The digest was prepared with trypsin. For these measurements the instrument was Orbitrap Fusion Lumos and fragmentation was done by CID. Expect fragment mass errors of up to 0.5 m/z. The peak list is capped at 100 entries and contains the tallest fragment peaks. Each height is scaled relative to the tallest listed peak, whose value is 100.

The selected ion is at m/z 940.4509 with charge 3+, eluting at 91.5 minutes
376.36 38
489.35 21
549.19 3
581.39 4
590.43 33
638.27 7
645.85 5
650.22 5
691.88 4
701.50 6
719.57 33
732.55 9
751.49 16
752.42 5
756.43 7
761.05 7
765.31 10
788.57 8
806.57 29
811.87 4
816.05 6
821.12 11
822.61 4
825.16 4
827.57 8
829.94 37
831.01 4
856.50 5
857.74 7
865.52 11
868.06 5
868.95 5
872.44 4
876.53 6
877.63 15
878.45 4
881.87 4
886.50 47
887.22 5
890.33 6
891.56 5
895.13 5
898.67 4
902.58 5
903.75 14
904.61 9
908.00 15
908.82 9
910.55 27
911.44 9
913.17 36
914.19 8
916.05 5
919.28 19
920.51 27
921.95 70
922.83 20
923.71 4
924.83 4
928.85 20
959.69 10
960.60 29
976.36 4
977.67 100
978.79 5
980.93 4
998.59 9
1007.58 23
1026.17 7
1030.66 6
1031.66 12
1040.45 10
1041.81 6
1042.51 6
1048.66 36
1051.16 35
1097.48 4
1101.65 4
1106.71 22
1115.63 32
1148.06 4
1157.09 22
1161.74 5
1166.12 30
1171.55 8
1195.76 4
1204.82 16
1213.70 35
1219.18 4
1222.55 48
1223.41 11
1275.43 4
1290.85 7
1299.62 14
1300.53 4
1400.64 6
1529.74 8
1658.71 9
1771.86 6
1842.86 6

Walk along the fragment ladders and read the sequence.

From precursor m/z 940.4509 and charge 3+, the neutral mass comes to 2818.331 Da.

y ladder, starting at 19.018 for water plus a proton, read from the C-terminus:
y1 376.36: +357.34 = K(+229.16)
y2 489.35: +112.99 = L/I
y3 590.43: +101.08 = T
y4 719.57: +129.14 = E
y5 806.57: +87.00 = S
y6 920.51: +113.94 = N
y7 977.67: +57.16 = G
y8 1048.66: +70.99 = A
y9 1161.74: +113.08 = L/I
y10 1290.85: +129.11 = E
Whole peptide (MH+) minus the last y ion: 1528.49 = a gap, not read here

b ions, from the N-terminus, starting at a proton (1.007):
b? 638.27: +637.26 = a gap, not read here
b? 751.49: +113.22 = L/I
b? 1040.45: +288.96 = perhaps C(+57.02) + E (order unknown)
b? 1171.55: +131.10 = M
b? 1299.62: +128.07 = Q
b? 1400.64: +101.02 = T
b? 1529.74: +129.10 = E
b? 1658.71: +128.97 = E
b? 1771.86: +113.15 = L/I
b? 1842.86: +71.00 = A

Result: (637.26 Da)L(288.96 Da)MQTEELAGNSETLK(+229.16), incomplete where a mass is shown. L is written for L/I.

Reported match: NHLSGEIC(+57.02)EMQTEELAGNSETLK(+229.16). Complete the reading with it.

NHLSGE accounts for the 637.26 gap (calc. 637.282).
C(+57.02)E accounts for the 288.96 gap (calc. 289.073).
Whole peptide: calculated 2818.332 Da, measured 2818.331.

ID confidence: 0.99
Fragment assignments: {"y1 +K(+229.16)": 376.36, "y2 +L": 489.35, "y3 +T": 590.43, "y4 +E": 719.57, "y5 +S": 806.57, "y6 +N": 920.51, "y7 +G": 977.67, "y8 +A": 1048.66, "y9 +L": 1161.74, "y9++": 581.39, "y10 +E": 1290.85, "y12++ +TE": 761.05, "y13++ +Q": 825.16, "b6": 638.27, "b7 +I": 751.49, "b9 +C(+57.02)E": 1040.45, "b10 +M": 1171.55, "b11 +Q": 1299.62, "b12 +T": 1400.64, "b13 +E": 1529.74, "b13++": 765.31, "b14 +E": 1658.71, "b14++": 829.94, "b15 +L": 1771.86, "b15++": 886.50, "b16 +A": 1842.86, "b16++": 921.95, "b18++ +GN": 1007.58, "b19++ +S": 1051.16, "b20++ +E": 1115.63, "b21++ +T": 1166.12, "b22++ +L": 1222.55, "y5-H2O": 788.57, "y7-H2O": 959.69, "y7-NH3": 960.60, "y8-H2O": 1030.66, "y8-NH3": 1031.66, "y20-H2O++": 1219.18, "b12-H2O++": 691.88, "b13-H2O++": 756.43, "b14-H2O++": 821.12, "b15-H2O++": 877.63, "b16-H2O++": 913.17, "b18-H2O++": 998.59, "b20-H2O++": 1106.71, "b21-H2O++": 1157.09, "b22-H2O++": 1213.70, "b7 iso1": 752.42, "y7 iso1": 978.79, "b11 iso1": 1300.53}